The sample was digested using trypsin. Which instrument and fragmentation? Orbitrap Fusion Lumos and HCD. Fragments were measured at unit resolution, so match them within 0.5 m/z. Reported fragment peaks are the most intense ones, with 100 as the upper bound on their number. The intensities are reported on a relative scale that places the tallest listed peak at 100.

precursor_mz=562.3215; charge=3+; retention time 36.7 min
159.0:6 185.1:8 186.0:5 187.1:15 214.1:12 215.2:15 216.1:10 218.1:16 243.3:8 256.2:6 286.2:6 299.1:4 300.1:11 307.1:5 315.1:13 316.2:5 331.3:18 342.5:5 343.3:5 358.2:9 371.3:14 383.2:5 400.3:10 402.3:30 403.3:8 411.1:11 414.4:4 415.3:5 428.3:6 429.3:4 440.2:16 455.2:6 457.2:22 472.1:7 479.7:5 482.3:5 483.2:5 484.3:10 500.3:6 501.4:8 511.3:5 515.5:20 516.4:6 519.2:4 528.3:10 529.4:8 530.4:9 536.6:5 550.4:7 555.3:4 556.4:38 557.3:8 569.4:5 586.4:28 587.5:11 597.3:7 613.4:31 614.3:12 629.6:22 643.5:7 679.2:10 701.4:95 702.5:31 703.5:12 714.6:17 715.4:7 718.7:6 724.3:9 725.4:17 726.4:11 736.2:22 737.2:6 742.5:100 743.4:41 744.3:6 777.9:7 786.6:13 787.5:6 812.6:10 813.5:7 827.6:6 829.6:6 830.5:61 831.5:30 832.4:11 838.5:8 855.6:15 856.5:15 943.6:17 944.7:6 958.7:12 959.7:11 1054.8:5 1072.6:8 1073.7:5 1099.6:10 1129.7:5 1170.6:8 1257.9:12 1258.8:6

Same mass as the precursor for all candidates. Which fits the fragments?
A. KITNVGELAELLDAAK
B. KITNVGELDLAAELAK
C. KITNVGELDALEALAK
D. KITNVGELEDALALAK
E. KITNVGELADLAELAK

Answer D: KITNVGELEDALALAK.

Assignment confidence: 99%
Fragment ions: 218.1 is y2, 331.3 is y3, 343.3 is b3, 402.3 is y4, 403.3 is y4 isotope, 428.3 is b8²⁺, 440.2 is b4-NH3, 457.2 is b4, 515.5 is y5, 516.4 is y5 isotope, 550.4 is b10²⁺, 556.4 is b5, 557.3 is b5 isotope, 569.4 is y6-NH3, 586.4 is y6, 587.5 is y6 isotope, 613.4 is b6, 614.3 is b6 isotope, 701.4 is y7, 702.5 is y7 isotope, 724.3 is b7-H2O, 725.4 is b7-NH3 or b14-H2O²⁺, 742.5 is b7, 743.4 is b7 isotope, 830.5 is y8, 831.5 is y8 isotope, 838.5 is b8-NH3, 855.6 is b8, 943.6 is y9, 944.7 is y9 isotope, 1072.6 is y10, 1073.7 is y10 isotope, 1099.6 is b10, 1129.7 is y11, 1170.6 is b11